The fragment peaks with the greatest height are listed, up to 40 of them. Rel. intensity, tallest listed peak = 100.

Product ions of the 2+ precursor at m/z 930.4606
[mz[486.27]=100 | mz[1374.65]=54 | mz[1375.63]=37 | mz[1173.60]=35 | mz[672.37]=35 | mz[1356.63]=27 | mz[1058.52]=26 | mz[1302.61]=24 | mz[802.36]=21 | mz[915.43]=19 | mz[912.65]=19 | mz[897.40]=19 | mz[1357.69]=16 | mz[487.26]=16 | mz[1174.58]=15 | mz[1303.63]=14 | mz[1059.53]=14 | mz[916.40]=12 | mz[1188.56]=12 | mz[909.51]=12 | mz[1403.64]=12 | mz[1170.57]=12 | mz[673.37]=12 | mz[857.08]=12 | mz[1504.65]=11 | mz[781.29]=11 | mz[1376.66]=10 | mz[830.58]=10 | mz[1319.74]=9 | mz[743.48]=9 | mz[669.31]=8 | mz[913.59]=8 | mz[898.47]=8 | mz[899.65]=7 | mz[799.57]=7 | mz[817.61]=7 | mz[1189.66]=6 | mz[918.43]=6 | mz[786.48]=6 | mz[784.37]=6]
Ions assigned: y4 (486.27); b12 (1374.65); b12 13C (1375.63); y10 (1173.60); y5 (672.37); b12-H2O (1356.63); y9 (1058.52); y11 (1302.61); b7 (802.36); b8-H2O (915.43); b12-H2O 13C (1357.69); y4 13C (487.26); y10 13C (1174.58); y11 13C (1303.63); y9 13C (1059.53); b8-H2O 13C (916.40); b11 (1188.56); y8-H2O (909.51); y12 (1403.64); b11-H2O (1170.57); y5 13C (673.37); y13 (1504.65); y7 (830.58); y6 (743.48); b6-H2O (669.31); y14^2+ (817.61); b11 13C (1189.66); b7-H2O (784.37)
Top hit: LLETTEDMPSAWPIEK
Est. probability: 99%
Other possibilities: none found
Modifications: none
Formula: C83H130N18O28S
Matched intensity: 83%
Neutral mass: 1858.907 Da
Order not fixed by the main ion series: M8-P9, P13-K16

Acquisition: Species: Haloferax volcanii. The sample: strain: H66; genotype: wild type; material: cells; extract: cytosolic fraction; medium: Hv-Ca medium with uracil; time: exponential phase (OD650 0.6-0.74). The proteins were cleaved with trypsin. Precursors were fragmented using CID; instrument: LTQ Orbitrap Velos. Low-resolution MS/MS; allow 0.5 m/z on fragment masses.